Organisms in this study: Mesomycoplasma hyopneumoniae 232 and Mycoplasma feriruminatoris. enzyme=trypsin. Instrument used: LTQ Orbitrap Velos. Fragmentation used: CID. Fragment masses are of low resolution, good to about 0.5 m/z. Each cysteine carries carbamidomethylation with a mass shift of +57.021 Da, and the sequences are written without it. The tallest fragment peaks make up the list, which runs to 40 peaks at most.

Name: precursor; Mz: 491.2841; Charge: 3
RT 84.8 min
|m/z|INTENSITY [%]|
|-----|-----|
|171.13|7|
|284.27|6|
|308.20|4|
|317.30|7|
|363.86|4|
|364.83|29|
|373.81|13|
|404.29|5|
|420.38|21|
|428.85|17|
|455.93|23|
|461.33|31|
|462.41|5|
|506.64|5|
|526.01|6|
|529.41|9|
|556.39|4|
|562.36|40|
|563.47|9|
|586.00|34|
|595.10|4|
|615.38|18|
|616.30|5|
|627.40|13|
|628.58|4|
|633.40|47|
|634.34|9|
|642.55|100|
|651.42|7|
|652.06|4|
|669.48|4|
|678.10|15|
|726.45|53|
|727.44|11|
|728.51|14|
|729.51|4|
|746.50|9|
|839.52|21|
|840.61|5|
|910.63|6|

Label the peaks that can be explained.
171.13 is b2, 284.27 is b3, 308.20 is y7-H2O^2+, 317.30 is y7^2+, 363.86 is b7^2+, 364.83 is y8-H2O^2+, 373.81 is y8^2+, 404.29 is y4, 420.38 is b8^2+, 455.93 is b9^2+, 461.33 is y5, 462.41 is y5 M+1, 526.01 is b11-H2O^2+, 529.41 is y11-H2O^2+, 562.36 is y6, 586.00 is y12-H2O^2+, 595.10 is y12^2+, 615.38 is y7-H2O, 616.30 is y7-H2O M+1, 627.40 is b6, 628.58 is b6 M+1, 633.40 is y7, 634.34 is y7 M+1, 642.55 is y13-H2O^2+, 651.42 is y13^2+, 678.10 is y14-H2O^2+, 726.45 is b7, 727.44 is b7 M+1, 728.51 is y8-H2O, 746.50 is y8, 839.52 is b8, 840.61 is b8 M+1, 910.63 is b9

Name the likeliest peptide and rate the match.
VAIIDDVLATGGTVK
How sure: confident, 99%
Lower-ranked matches: none

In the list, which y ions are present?
y4, y5, y6, y7, y8, y12 and y13.

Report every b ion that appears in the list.
b2, b3, b6, b7, b8 and b9.

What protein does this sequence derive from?
Adenine phosphoribosyltransferase (apt, Q601D6, Mesomycoplasma hyopneumoniae), residues 114 to 128.

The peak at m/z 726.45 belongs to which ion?
Ion: b7. m/z: 726.45. Corresponds to the first 7 residues (VAIIDDV), charge 1+.